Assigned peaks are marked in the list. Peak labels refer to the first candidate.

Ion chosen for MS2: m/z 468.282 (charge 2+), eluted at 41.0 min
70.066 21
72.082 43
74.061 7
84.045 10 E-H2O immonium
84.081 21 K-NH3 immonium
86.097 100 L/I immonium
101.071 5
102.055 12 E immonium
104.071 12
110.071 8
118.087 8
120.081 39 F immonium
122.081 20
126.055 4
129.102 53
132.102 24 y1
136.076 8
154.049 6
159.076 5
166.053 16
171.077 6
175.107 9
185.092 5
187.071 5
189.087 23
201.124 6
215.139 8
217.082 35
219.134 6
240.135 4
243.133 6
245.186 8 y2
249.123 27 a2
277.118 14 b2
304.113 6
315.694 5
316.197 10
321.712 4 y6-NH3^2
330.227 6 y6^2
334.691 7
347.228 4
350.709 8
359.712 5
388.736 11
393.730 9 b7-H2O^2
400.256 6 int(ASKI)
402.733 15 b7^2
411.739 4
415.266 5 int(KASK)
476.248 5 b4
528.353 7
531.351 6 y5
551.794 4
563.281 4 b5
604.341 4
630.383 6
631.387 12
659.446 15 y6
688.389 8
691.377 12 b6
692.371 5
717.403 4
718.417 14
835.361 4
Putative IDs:
- FEKASKIL - almost certain
Modified residues: none | Calculated mass: 934.5488 Da | Matched intensity: 43% | Protein match: Telomeric repeat-binding factor 2 (TERF2, Q15554) | Residues: 213-220 | Protein's organism: Homo sapiens | Order taken from the database: F1-E2

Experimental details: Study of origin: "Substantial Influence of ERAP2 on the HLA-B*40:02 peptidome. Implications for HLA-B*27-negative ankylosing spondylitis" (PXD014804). Organism of origin: Homo sapiens. Recorded for this sample: strain: HMy2.C1R transfected with HLA-B*40:02; material: B lymphoblastoid cells; extract: HLA class I-bound peptides (W6/32 immunoaffinity, acid elution). Enzyme field: none; sample not digested. Spectra from Q Exactive, fragmentation method HCD.